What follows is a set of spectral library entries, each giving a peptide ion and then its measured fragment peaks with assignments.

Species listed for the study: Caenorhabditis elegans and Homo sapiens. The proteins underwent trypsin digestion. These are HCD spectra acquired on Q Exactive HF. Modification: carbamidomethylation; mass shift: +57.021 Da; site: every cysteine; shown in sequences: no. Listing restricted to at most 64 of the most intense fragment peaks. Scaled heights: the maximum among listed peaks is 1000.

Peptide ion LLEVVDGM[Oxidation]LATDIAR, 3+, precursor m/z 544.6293
[
    199.181 : 1000 a2
    575.316 : 549 y5
    227.175 : 512 b2
    646.353 : 405 y6
    359.240 : 331 y3
    120.081 : 316
    201.124 : 297 internal EV-CO
    175.119 : 257 y1
    229.117 : 207 internal EV
    759.437 : 202 y7
    474.268 : 159 y4
    147.113 : 158
    861.518 : 141
    320.091 : 137 internal DGM[Oxidation]
    129.102 : 134
    136.076 : 133
    356.217 : 125 b3
    243.134 : 117 internal LE
    183.113 : 106
    342.203 : 105 internal LEV
    130.087 : 97
    157.134 : 94 internal LA-CO
    159.092 : 93
    628.342 : 91 y6-H2O
    185.129 : 87 internal LA
    333.192 : 86
    1014.518 : 85 y10-CH4SO
    171.149 : 70
    899.488 : 69
    246.156 : 65 y2
    677.385 : 63
    215.139 : 62 internal LE-CO
    413.239 : 58
    173.128 : 58
    860.501 : 57
    233.164 : 56
    726.401 : 56 b7
    298.213 : 56
    455.286 : 55 b4
    205.064 : 53 internal GM[Oxidation]
    217.081 : 53 internal TD
    215.102 : 51 internal VD
    300.156 : 51 internal DIA
    272.123 : 49 internal VDG
    115.087 : 48
    143.118 : 48
    760.430 : 47
    1078.520 : 46 y10
    419.156 : 45
    187.108 : 45 internal VD-CO
    676.390 : 44
    790.469 : 42
    557.298 : 41
    211.108 : 40 internal EV-H2O
    133.043 : 40
    996.509 : 39
    741.426 : 39 y7-H2O
    141.102 : 37
    1113.583 : 37 y11-CH4SO
    197.128 : 36
    258.090 : 36
    348.187 : 36
    286.141 : 34
    169.097 : 34
]
Confidence in the match: very strong

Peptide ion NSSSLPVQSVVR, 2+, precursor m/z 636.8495
[
    784.469 : 1000 y7
    244.093 : 508
    202.082 : 348 b2
    817.416 : 295
    175.119 : 271 y1
    916.486 : 221
    357.176 : 191
    689.360 : 189
    340.124 : 173
    984.587 : 166 y9
    226.082 : 164
    358.135 : 159 b4-H2O
    489.244 : 151
    311.171 : 149
    174.088 : 148 a2
    110.072 : 137
    339.165 : 132
    136.076 : 131
    129.102 : 130
    120.081 : 127
    147.113 : 120
    1071.627 : 119 y10
    228.134 : 118
    173.128 : 109
    157.061 : 106
    289.162 : 99
    328.115 : 94
    588.325 : 93
    392.739 : 92 y7(2+)
    897.552 : 91 y8
    101.071 : 88 immonium Q
    216.098 : 83
    201.123 : 79
    129.066 : 77
    271.103 : 73 b3-H2O
    102.056 : 72
    169.134 : 71
    800.394 : 67
    199.072 : 62
    200.140 : 62
    130.087 : 61
    270.145 : 59
    213.087 : 58
    325.188 : 54 internal PVQ
    212.104 : 54
    197.129 : 53
    460.291 : 52 y4
    184.072 : 47 b2-H2O
    180.102 : 47
    185.165 : 47
    294.146 : 46
    112.087 : 45 immonium R-NH3
    323.099 : 45
    185.056 : 45 b2-NH3
    253.093 : 44
    185.093 : 42
    187.108 : 42
    183.113 : 42
    799.413 : 39
    88.040 : 39
    143.118 : 39
    215.140 : 38
    1029.564 : 38
    297.155 : 38
]
Confidence in the match: very strong

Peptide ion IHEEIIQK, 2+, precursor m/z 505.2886
[
    86.097 : 1000 immonium L/I
    448.746 : 860 y7(2+)
    110.072 : 859 immonium H
    129.102 : 754 y1-H2O
    147.113 : 666 y1
    166.062 : 564
    251.151 : 534 b2
    130.086 : 421 y1-NH3
    84.081 : 394 immonium K-NH3
    101.071 : 383 immonium Q
    622.321 : 365 b5
    509.234 : 359 b4
    258.145 : 358 y2-NH3
    70.066 : 324
    74.061 : 270
    175.119 : 270
    234.124 : 259
    275.171 : 255 y2
    237.124 : 252
    120.081 : 250
    72.082 : 236
    257.161 : 222 y2-H2O
    759.426 : 220 y6
    84.045 : 218 immonium E-H2O
    136.076 : 215
    223.156 : 208 a2
    372.178 : 195 internal EEI
    102.055 : 172 immonium E
    267.110 : 171 internal HE
    240.134 : 153
    396.150 : 128 internal HEE
    452.261 : 125
    187.107 : 124
    259.095 : 121 internal EE
    388.256 : 120 y3
    119.082 : 120
    440.236 : 117 y7-NH3(2+)
    380.192 : 117 b3
    129.066 : 114
    147.076 : 107
    155.081 : 106
    284.171 : 102
    201.123 : 97
    152.071 : 94
    159.092 : 91
    233.165 : 90
    189.087 : 89
    145.097 : 84
    594.326 : 83 a5
    178.134 : 81
    477.258 : 78
    735.404 : 74 b6
    173.128 : 71
    249.096 : 71
    159.113 : 70
    173.092 : 69
    242.150 : 68 internal IQ
    266.159 : 67
    115.087 : 67
    232.140 : 66
    185.092 : 63
    159.077 : 63
    481.241 : 63 a4
    128.071 : 62
]
Confidence in the match: very strong

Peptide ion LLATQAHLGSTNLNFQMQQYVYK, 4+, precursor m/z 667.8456
[
    199.181 : 1000 a2
    227.175 : 578 b2
    310.176 : 462 y2
    959.467 : 423 y7
    811.401 : 283 y6-NH3
    981.471 : 268
    559.283 : 243
    828.425 : 231 y6
    201.124 : 217
    409.244 : 192 y3
    700.370 : 175 y5
    572.313 : 174 y4
    622.332 : 171
    1087.527 : 168 y8
    1207.640 : 166 b12
    260.106 : 158 internal QM
    388.167 : 156 internal QMQ
    200.139 : 154 internal NL-CO
    234.123 : 150 internal NF-CO
    229.118 : 146
    604.328 : 143 b12(2+)
    185.165 : 141
    1095.559 : 137
    228.135 : 134 internal NL
    1094.554 : 132
    910.442 : 130
    276.135 : 129 internal FQ
    1070.500 : 120 y8-NH3
    403.161 : 110
    215.139 : 110
    509.244 : 107
    1208.607 : 106
    683.334 : 103 y5-NH3
    298.213 : 100 b3
    964.470 : 99
    595.321 : 99 b12-H2O(2+)
    650.299 : 94
    257.125 : 91 internal QQ
    502.229 : 90
    391.197 : 90 internal QYV
    595.813 : 87 b12-NH3(2+)
    678.334 : 86
    717.314 : 86
    551.230 : 84 internal MQQY
    695.338 : 84
    797.404 : 83
    849.424 : 80
    262.118 : 78 internal NF
    870.432 : 76
    292.130 : 76 internal QY
    1071.491 : 76
    925.458 : 75
    547.787 : 75
    867.418 : 74
    213.160 : 73
    634.334 : 73
    659.345 : 73
    810.409 : 71
    243.135 : 71
    573.307 : 70
    420.188 : 70 internal QQY
    525.273 : 70
    1234.579 : 69 y9
    735.408 : 68 b7
]
Confidence in the match: very strong

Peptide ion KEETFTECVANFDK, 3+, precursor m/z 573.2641
[
    129.102 : 1000 y1-H2O
    120.081 : 724 immonium F
    322.187 : 657
    147.113 : 600 y1
    185.129 : 554
    157.134 : 546
    185.165 : 491
    594.289 : 450 y5
    261.156 : 423
    130.087 : 376 y1-NH3
    136.076 : 369
    481.283 : 345
    711.415 : 334
    201.123 : 314
    133.044 : 251 immonium C(cam)
    226.119 : 243
    932.451 : 238
    215.139 : 234
    718.365 : 227
    244.130 : 222 y2-H2O
    960.510 : 198
    187.108 : 197
    693.360 : 187 y6
    213.159 : 187
    409.211 : 182 y3
    199.181 : 175
    251.150 : 175
    314.171 : 174
    173.092 : 173
    258.144 : 173 b2
    186.088 : 168
    175.119 : 167
    853.389 : 159 y7
    216.099 : 158
    229.118 : 157
    754.440 : 155
    1031.552 : 155
    635.300 : 154 b5
    197.129 : 149
    243.133 : 147
    232.112 : 146
    772.452 : 142
    831.464 : 141
    262.141 : 140 y2
    523.246 : 135 y4
    824.501 : 124
    374.241 : 122
    516.804 : 122
    588.337 : 122
    223.155 : 122
    129.066 : 118
    736.350 : 115 b6
    673.376 : 113
    488.234 : 112 b4
    240.135 : 112 b2-H2O
    275.171 : 111
    201.087 : 110
    435.271 : 109
    328.189 : 108
    386.728 : 107
    145.097 : 106
    143.118 : 106
    717.376 : 104
    187.144 : 104
]
Confidence in the match: very strong